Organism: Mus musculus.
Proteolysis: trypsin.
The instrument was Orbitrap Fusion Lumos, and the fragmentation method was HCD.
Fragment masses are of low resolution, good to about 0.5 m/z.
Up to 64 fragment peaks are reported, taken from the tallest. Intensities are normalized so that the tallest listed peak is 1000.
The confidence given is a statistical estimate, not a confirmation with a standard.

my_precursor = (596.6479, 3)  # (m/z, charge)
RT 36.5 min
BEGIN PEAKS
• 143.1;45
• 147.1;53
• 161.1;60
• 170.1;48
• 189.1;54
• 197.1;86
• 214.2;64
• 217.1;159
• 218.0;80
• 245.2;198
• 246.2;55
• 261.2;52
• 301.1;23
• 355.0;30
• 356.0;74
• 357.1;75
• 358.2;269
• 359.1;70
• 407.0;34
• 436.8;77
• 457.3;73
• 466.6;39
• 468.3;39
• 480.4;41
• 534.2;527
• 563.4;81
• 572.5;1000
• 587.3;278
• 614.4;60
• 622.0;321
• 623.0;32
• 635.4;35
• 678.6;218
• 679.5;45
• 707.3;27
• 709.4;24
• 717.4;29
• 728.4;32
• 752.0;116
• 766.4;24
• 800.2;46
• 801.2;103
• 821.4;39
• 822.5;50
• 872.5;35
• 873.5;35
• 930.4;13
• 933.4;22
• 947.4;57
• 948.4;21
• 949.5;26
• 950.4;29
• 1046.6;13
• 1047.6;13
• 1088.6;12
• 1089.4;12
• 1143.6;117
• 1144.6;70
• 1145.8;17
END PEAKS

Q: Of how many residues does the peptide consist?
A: It has 17 residues.

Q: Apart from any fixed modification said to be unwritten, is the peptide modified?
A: None.

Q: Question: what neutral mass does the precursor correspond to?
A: Mass (neutral) 1786.922 Da, computed as (m/z − 1.00728) × 3.

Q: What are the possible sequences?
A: STPFIVPSSPTEQGGRK
Estimated confidence: firm, 99%
Runners-up: none

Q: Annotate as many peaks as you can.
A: 147.1 is y1, 161.1 is a2, 189.1 is b2, 217.1 is b4 2+, 436.8 is y8 2+, 480.4 is y9 2+, 534.2 is y15 3+, 563.4 is y11-H2O 2+, 572.5 is y11 2+, 622.0 is y12 2+, 678.6 is y13 2+, 752.0 is y14 2+, 821.4 is b16 2+, 872.5 is y8, 1046.6 is y10, 1143.6 is y11, 1144.6 is y11 13C

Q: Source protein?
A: TP53-binding protein 1 (Tp53bp1, P70399), residues 374 to 390 (shared; other genes: 1).